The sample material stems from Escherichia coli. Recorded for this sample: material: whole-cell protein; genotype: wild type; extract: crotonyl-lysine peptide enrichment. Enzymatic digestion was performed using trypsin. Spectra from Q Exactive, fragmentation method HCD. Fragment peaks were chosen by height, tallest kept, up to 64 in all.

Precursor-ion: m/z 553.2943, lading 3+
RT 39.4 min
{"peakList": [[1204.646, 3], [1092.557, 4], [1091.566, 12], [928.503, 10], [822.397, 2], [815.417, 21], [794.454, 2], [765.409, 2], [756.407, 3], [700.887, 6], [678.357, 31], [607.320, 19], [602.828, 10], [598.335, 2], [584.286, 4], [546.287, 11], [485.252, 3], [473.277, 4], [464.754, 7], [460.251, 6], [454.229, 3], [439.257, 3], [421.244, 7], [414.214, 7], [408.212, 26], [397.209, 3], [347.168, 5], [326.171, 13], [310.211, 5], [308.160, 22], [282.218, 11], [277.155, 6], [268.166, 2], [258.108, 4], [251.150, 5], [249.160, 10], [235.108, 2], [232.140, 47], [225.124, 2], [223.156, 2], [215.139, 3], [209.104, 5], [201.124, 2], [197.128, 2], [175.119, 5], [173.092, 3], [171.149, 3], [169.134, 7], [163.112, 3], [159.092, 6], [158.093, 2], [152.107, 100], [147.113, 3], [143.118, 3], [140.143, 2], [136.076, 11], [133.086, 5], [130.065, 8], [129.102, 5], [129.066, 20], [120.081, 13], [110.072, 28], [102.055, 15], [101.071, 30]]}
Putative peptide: GAEK[+68.0262]IYLHAFLDGR
Confidence: 99%
Modified residues: crotonylation on K4
Molecular formula: C77H116N20O21
Error: -0.8 ppm
Matched intensity: 72%
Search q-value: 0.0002
Protein's organism: Escherichia coli
Order not shown by the fragments: G1-A2
Peak annotations: 101.07 -> a2, 102.06 -> immonium E, 110.07 -> immonium H, 120.08 -> immonium F, 129.07 -> b2, 136.08 -> immonium Y, 158.09 -> y1-NH3, 175.12 -> y1, 209.10 -> int. HA, 223.16 -> int. LH-CO, 232.14 -> y2, 249.16 -> int. IY-CO, 251.15 -> int. LH, 258.11 -> b3, 277.16 -> int. IY, 282.22 -> int. K[+68.0262]I-CO, 308.16 -> int. EK[+68.0262]-H2O, 310.21 -> int. K[+68.0262]I, 326.17 -> int. EK[+68.0262], 347.17 -> y3, 397.21 -> int. AEK[+68.0262], 408.21 -> y7 2+, 414.21 -> int. YLH, 421.24 -> int. EK[+68.0262]I-H2O, 439.26 -> int. EK[+68.0262]I, 454.23 -> b4, 460.25 -> y4, 464.75 -> y8 2+, 473.28 -> int. K[+68.0262]IY, 485.25 -> int. YLHA, 546.29 -> y9 2+, 602.83 -> y10 2+, 607.32 -> y5, 678.36 -> y6, 700.89 -> y11 2+, 756.41 -> y12-H2O 2+, 765.41 -> y12 2+, 815.42 -> y7, 928.50 -> y8, 1091.57 -> y9, 1204.65 -> y10